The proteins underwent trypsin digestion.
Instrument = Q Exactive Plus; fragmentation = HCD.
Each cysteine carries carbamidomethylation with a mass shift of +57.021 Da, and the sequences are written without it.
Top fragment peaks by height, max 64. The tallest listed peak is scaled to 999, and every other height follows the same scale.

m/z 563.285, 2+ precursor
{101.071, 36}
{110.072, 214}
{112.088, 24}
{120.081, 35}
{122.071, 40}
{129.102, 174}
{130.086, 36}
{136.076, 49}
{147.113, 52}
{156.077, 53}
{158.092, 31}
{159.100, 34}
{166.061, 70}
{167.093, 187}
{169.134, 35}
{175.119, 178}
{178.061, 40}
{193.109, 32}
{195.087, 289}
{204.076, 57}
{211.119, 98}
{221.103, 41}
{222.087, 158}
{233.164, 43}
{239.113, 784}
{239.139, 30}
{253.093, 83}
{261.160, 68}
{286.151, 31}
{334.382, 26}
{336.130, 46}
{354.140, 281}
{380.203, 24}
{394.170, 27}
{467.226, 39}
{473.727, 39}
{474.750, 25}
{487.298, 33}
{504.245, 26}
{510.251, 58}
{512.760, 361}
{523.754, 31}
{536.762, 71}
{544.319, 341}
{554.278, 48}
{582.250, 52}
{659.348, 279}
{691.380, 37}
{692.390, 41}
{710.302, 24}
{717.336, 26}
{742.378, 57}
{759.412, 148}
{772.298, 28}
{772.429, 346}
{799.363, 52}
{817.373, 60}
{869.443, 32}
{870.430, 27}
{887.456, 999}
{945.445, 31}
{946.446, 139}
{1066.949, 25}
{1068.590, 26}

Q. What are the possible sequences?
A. THDIDGALQR
How sure: 0.99

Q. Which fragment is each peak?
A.
y1 175.119
y4 487.298
y5 544.319
y6 659.348
y7 772.429
y8 887.456
y9²⁺ 512.760
b2 239.113
b3 354.140
b4 467.226
b5 582.250
y1-NH3 158.092
y2-NH3 286.151
y8-H2O 869.443
y8-NH3 870.430
y9-NH3²⁺ 504.245
b2-H2O 221.103
b3-H2O 336.130
a2 211.119
precursor-H2O²⁺ 554.278
int HD 253.093
immonium Q 101.071
immonium H 110.072
immonium R-NH3 112.088

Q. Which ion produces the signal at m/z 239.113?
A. Peak at m/z 239.113, assigned b2: the first 2 residues (TH), charge 1+.

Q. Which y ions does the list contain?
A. y1, y4, y5, y6, y7, y8 and y9.